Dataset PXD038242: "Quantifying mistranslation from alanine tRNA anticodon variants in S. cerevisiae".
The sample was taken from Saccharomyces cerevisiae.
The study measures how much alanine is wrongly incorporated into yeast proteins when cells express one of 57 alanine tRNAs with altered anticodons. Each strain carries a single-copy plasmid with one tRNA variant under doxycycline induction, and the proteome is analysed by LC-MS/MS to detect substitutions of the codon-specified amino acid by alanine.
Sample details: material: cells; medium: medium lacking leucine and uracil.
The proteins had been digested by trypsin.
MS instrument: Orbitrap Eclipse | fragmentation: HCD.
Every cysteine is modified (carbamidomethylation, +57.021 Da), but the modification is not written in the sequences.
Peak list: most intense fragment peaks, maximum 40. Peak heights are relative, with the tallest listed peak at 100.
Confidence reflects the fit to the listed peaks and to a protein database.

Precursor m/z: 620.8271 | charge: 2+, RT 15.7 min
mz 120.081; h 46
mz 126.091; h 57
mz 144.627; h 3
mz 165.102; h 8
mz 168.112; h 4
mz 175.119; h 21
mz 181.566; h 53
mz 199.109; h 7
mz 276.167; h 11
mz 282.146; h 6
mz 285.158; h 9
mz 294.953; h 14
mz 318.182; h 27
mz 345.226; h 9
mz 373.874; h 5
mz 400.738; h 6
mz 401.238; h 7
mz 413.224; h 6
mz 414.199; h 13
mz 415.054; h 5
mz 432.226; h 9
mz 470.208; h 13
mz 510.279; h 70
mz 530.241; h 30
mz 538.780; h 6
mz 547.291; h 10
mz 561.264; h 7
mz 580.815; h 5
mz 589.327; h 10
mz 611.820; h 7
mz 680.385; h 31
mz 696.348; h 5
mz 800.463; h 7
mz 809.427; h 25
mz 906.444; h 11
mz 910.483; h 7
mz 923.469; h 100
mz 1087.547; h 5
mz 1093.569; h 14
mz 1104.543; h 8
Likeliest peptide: FK(+42.01)NEK(+42.01)PHTR
Estimated probability: 0.90
Formula: C55H85N17O16; Calculated monoisotopic mass: 1239.6360 Da; Precursor error: +2.9 ppm; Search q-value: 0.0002; Protein's organism: Saccharomyces cerevisiae; Observed mass: 1239.640 Da; Order not fixed by the main ion series: none
Annotation:
923.47: y7
510.28: y4
126.09: imm. K(ac)-NH3
120.08: imm. F
680.39: y5
318.18: b2
809.43: y6
175.12: y1
1093.57: y8
414.20: int(K(+42.01)NE)
906.44: y7-NH3
276.17: y2
547.29: y8^2
285.16: int(K(+42.01)N)
432.23: b3
561.26: b4
611.82: precursor-H2O^2
538.78: y8-NH3^2
413.22: y3